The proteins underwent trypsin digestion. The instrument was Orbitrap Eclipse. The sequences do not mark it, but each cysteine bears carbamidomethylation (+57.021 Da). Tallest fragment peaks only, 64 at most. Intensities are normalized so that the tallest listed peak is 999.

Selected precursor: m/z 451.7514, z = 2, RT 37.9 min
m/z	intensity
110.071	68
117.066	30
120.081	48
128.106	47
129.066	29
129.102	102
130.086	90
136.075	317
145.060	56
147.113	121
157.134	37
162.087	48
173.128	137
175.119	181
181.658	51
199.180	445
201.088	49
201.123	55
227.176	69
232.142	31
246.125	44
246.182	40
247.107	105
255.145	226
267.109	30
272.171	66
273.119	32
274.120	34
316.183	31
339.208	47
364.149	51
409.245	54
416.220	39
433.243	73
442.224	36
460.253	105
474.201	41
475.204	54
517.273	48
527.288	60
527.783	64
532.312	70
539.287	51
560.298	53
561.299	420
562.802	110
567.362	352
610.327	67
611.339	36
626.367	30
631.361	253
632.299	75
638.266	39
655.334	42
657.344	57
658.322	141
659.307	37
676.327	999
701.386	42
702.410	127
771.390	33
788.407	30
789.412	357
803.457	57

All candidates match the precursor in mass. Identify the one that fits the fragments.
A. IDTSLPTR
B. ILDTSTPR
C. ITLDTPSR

Choice B, ILDTSTPR.

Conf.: 99%
Interpreted peaks: 175.12 y1 | 199.18 a2 | 227.18 b2 | 255.15 y2-NH3 | 272.17 y2 | 460.25 y4 | 561.30 y5 | 658.32 y6-H2O | 659.31 y6-NH3 | 676.33 y6 | 789.41 y7